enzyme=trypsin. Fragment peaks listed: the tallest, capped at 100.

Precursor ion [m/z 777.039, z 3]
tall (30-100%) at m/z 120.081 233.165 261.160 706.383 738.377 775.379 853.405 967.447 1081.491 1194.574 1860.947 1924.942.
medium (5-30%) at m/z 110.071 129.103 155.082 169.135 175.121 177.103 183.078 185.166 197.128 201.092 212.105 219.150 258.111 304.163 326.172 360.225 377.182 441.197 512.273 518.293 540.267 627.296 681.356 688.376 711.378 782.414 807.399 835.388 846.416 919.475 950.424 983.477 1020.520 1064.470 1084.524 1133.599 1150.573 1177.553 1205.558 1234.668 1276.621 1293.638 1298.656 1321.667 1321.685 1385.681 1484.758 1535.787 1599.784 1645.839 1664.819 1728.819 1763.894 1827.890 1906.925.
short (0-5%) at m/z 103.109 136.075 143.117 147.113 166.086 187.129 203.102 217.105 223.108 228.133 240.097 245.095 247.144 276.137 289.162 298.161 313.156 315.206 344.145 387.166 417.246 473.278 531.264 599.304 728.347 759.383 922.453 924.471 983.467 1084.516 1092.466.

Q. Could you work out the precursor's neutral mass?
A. 2328.095 Da, where the mass equals 3 times (m/z − 1.00728).

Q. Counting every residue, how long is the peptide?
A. Residue count: 22.

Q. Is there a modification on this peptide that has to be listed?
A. Yes. Reportable: oxidation on M18.

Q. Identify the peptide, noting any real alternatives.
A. EAGFPVEDVSTITHAPEM(+15.99)LGGR
Confidence: 99%

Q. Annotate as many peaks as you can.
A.
110.071: imm(H)
120.081: imm(F)
175.121: y1
183.078: b2-18
228.133: internal LGG
240.097: b3-18
258.111: b3
276.137: internal AGF
289.162: y3
326.172: internal PVE
344.145: internal VED
387.166: b4-18
441.197: internal PVED
540.267: internal PVEDV
599.304: y11^2
627.296: internal PVEDVS
711.378: y7-64
775.379: y7
782.414: y8-64
846.416: y8
919.475: y9-64
983.477: y9
1020.520: y10-64
1084.524: y10
1298.656: y12
1321.685: y13-64
1385.681: y13
1484.758: y14
1535.787: y15-64
1599.784: y15
1664.819: y16-64
1728.819: y16
1763.894: y17-64
1827.890: y17
1860.947: y18-64
1906.925: y18-18
1924.942: y18

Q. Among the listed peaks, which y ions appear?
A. y1, y3, y7, y8, y9, y10, y11, y12, y13, y14, y15, y16, y17 and y18.

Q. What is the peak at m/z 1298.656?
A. The signal at m/z 1298.656 is annotated y12: the last 12 residues (TITHAPEMLGGR), charge 1+.